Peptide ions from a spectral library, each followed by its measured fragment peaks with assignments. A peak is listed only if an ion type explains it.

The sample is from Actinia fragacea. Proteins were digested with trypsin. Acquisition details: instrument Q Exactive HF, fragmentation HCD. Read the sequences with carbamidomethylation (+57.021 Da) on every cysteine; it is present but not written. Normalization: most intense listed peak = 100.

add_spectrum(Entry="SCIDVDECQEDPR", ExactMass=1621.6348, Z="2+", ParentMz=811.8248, data=[(175.118, 8, "y1"), (220.074, 9, "a2"), (229.117, 4, "int ID"), (248.069, 45, "b2"), (272.171, 100, "y2"), (274.119, 3, "int CI"), (361.153, 4, "b3"), (389.145, 4, "int CID"), (476.178, 11, "b4"), (644.295, 4, "y5"), (804.325, 7, "y6"), (933.369, 6, "y7"), (1048.400, 28, "y8"), (1147.462, 14, "y9"), (1262.487, 27, "y10"), (1375.574, 9, "y11")])
Estimated confidence: firm

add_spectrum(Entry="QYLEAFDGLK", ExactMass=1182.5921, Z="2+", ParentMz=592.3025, data=[(101.071, 26, "a1"), (102.055, 24, "Imm-E"), (120.081, 100, "Imm-F"), (129.102, 67, "y1-H2O"), (130.086, 34, "y1-NH3"), (136.075, 63, "Imm-Y"), (143.117, 15, "int GL-CO"), (147.112, 58, "y1"), (171.112, 12, "int GL"), (215.138, 19, "int LE-CO"), (219.113, 17, "int AF"), (243.133, 35, "int LE"), (260.195, 12, "y2"), (263.102, 17, "int FD"), (264.133, 52, "a2"), (274.117, 38, "b2-H2O"), (275.101, 10, "b2-NH3"), (292.129, 19, "b2"), (317.217, 72, "y3"), (387.202, 14, "b3-H2O"), (388.185, 18, "b3-NH3"), (391.158, 10, "int AFDG"), (405.212, 11, "b3"), (432.242, 23, "y4"), (579.310, 31, "y5"), (583.294, 64, "precursor-H2O++"), (650.349, 71, "y6"), (761.378, 20, "y7-H2O"), (779.389, 73, "y7"), (849.371, 11, "b7-H2O"), (892.473, 85, "y8"), (906.388, 19, "b8-H2O"), (1055.530, 13, "y9")])
Estimated confidence: firm

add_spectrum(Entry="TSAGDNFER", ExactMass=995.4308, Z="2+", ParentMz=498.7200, data=[(101.071, 4, "int AG-CO"), (102.055, 4, "Imm-E"), (120.081, 14, "Imm-F"), (129.065, 4, "int AG"), (131.081, 18, "int SA-CO"), (158.092, 7, "y1-NH3"), (159.076, 10, "int SA"), (161.091, 67, "a2"), (171.076, 41, "b2-H2O"), (175.118, 24, "y1"), (189.086, 37, "b2"), (242.112, 18, "b3-H2O"), (244.092, 4, "int AGD"), (304.160, 7, "y2"), (451.227, 10, "y3"), (548.242, 4, "y4-NH3"), (565.270, 41, "y4"), (680.297, 16, "y5"), (720.290, 4, "y6-NH3"), (737.316, 87, "y6"), (791.328, 5, "y7-NH3"), (808.354, 100, "y7"), (877.378, 5, "y8-H2O"), (895.384, 24, "y8")])
Estimated confidence: firm

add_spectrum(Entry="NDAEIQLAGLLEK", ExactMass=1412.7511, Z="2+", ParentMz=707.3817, data=[(101.071, 30, "Imm-Q"), (102.055, 31, "Imm-E"), (129.102, 48, "y1-H2O"), (130.086, 32, "y1-NH3"), (147.112, 57, "y1"), (202.081, 30, "a2"), (230.076, 100, "b2"), (242.149, 17, "int LAG"), (276.155, 17, "y2"), (284.086, 20, "b3-NH3"), (301.113, 83, "b3"), (316.113, 16, "int DAE"), (430.154, 61, "b4"), (559.341, 38, "y5"), (630.382, 68, "y6"), (743.461, 39, "y7"), (853.507, 17, "y8-H2O"), (854.495, 37, "y8-NH3"), (871.521, 63, "y8"), (984.605, 61, "y9"), (1113.642, 40, "y10"), (1184.679, 34, "y11")])
Estimated confidence: firm

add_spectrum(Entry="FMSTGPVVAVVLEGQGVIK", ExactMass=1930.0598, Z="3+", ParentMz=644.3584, data=[(102.055, 9, "Imm-E"), (120.081, 59, "Imm-F"), (129.102, 27, "y1-H2O"), (130.086, 12, "y1-NH3"), (143.117, 18, "int VA-CO"), (147.112, 35, "y1"), (169.133, 16, "int PV-CO"), (171.113, 16, "int VA"), (185.164, 23, "int VL-CO"), (186.087, 11, "int GQ"), (197.128, 13, "int PV"), (213.159, 17, "int VL"), (215.138, 14, "int LE-CO"), (243.109, 9, "int GQG"), (243.132, 14, "int LE"), (251.120, 67, "a2"), (254.148, 8, "int GPV"), (260.196, 36, "y2"), (270.180, 13, "int VVA"), (279.115, 21, "b2"), (296.196, 8, "int PVV"), (342.176, 10, "int GQGV"), (353.216, 12, "int GPVV"), (366.145, 10, "b3"), (416.284, 34, "y4"), (422.245, 8, "y8++"), (601.363, 95, "y6"), (712.393, 13, "y7-H2O"), (720.335, 32, "b7"), (730.407, 95, "y7"), (819.400, 27, "b8"), (843.490, 100, "y8"), (872.426, 18, "b9-H2O"), (890.441, 23, "b9"), (942.557, 68, "y9"), (989.515, 13, "b10"), (1041.619, 15, "y10"), (1042.630, 20, "y10 isotope"), (1112.658, 15, "y11"), (1211.719, 12, "y12")])
Estimated confidence: firm